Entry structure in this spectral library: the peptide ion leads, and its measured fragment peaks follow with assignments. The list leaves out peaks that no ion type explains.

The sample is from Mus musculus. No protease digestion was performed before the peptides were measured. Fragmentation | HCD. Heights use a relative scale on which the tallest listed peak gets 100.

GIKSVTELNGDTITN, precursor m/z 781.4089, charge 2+
133.061 41 y1+
143.118 8 a2+
171.113 4 b2+
187.145 6 internal-TI-CO
215.140 14 internal-TI
216.098 11 y2-H2O+
217.082 35 y2-NH3+
231.098 5 internal-TE
234.109 100 y2+
256.093 6 internal-GDT-H2O
274.104 9 internal-GDT
287.099 3 internal-NGD
316.187 4 internal-TIT
347.194 4 y3+
368.230 4 b4-H2O+
386.241 4 b4+
388.147 5 internal-NGDT
467.299 6 b5-H2O+
485.309 9 b5+
586.357 6 b6+
599.310 5 b12-H2O++
608.315 9 b12++
715.403 7 b7+
810.474 4 b8-H2O+
828.484 8 b8+
942.527 7 b9+
1114.576 6 b11+
1197.614 9 b12-H2O+
1215.624 9 b12+
1310.698 5 b13-H2O+
1328.709 9 b13+
Estimated confidence: high

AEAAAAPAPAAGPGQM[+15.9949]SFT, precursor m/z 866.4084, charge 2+
102.055 21 y1-H2O+
120.081 48 F immonium
143.082 22 internal-AA
169.097 24 internal-AP
173.092 12 a2+
201.087 47 b2+
207.113 15 internal-SF-CO
214.119 38 internal-AAA
226.119 14 internal-AGP
235.108 11 internal-SF
240.134 30 internal-AAP
267.134 12 y2+
272.124 84 b3+
283.140 11 internal-PGQ
285.156 37 internal-AAAA
297.156 10 internal-PAAG
311.171 14 internal-AAAP
315.166 14 a4+
325.151 30 b4-H2O+
337.187 12 internal-APAP
343.161 72 b4+
386.204 25 a5+
396.188 30 b5-H2O+
408.225 14 internal-PAPAA
414.199 100 b5+
457.241 22 a6+
485.236 81 b6+
582.289 24 b7+
622.287 15 y6-CH4SO+
653.326 24 b8+
783.334 35 y7+
840.356 48 y8+
911.393 19 y9+
1015.485 18 y11-CH4SO+
1079.484 77 y11+
1183.577 14 y13-CH4SO+
1247.574 60 y13+
1318.612 15 y14+
Estimated confidence: high

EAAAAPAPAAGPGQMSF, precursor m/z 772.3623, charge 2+
104.054 17 M immonium
120.081 42 F immonium
166.087 51 y1+
201.087 51 b2+
214.119 31 internal-AAA
226.119 23 internal-AGP
240.135 31 internal-AAP
253.119 84 y2+
254.114 41 b3-H2O+
272.125 100 b3+
283.141 57 internal-PGQ
285.156 27 internal-AAAA
297.156 42 internal-PAAG
315.167 15 a4+
325.151 75 b4-H2O+
337.188 26 internal-APAP
340.162 27 internal-GPGQ
343.162 80 b4+
386.204 29 a5+
396.189 30 b5-H2O+
408.225 27 internal-PAPAA
414.199 67 b5+
465.246 19 internal-PAPAAG
511.252 28 b6+
582.289 30 b7+
666.293 45 y6+
723.314 47 y7+
750.379 15 b9+
794.351 20 y8+
962.442 67 y10+
1130.532 38 y12+
Estimated confidence: high

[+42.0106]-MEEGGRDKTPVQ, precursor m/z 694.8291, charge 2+
102.056 11 E immonium
104.053 10 M immonium
130.050 37 y1-NH3+
146.064 34 a1+
147.077 100 y1+
169.134 52 internal-PV-CO
171.113 5 internal-TP-CO
174.059 48 b1+
197.129 43 internal-PV
199.108 6 internal-TP
231.098 5 internal-EE-CO
241.082 10 internal-EE-H2O
246.145 19 y2+
259.093 21 internal-EE
280.166 5 internal-TPV-H2O
298.177 6 internal-TPV
303.101 26 b2+
343.198 93 y3+
444.246 15 y4+
479.260 12 y9++
514.728 9 b9-H2O++
523.733 11 b9++
535.268 7 y10-NH3++
543.781 14 y10++
563.254 5 b10-H2O++
572.259 13 b10++
612.788 18 b11-H2O++
621.794 23 b11++
685.823 23 prec-H2O++
702.288 6 b6+
817.315 12 b7+
940.485 14 y9-NH3+
945.411 31 b8+
957.513 12 y9+
1018.464 12 a9+
1028.448 29 b9-H2O+
1046.459 53 b9+
1069.529 8 y10-NH3+
1086.556 7 y10+
1214.585 9 a11+
1242.581 16 b11+
Estimated confidence: high

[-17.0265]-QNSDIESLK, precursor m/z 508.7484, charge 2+
129.103 81 y1-H2O+
130.087 40 y1-NH3+
147.113 89 y1+
208.072 12 b2-H2O+
209.056 12 b2-NH3+
226.083 67 b2+
260.197 27 y2+
295.104 19 b3-H2O+
313.115 26 b3+
347.229 82 y3+
410.131 27 b4-H2O+
411.115 14 b4-NH3+
428.142 56 b4+
458.262 40 y4-H2O+
476.272 100 y4+
589.357 63 y5+
704.384 29 y6+
791.416 22 y7+
Estimated confidence: high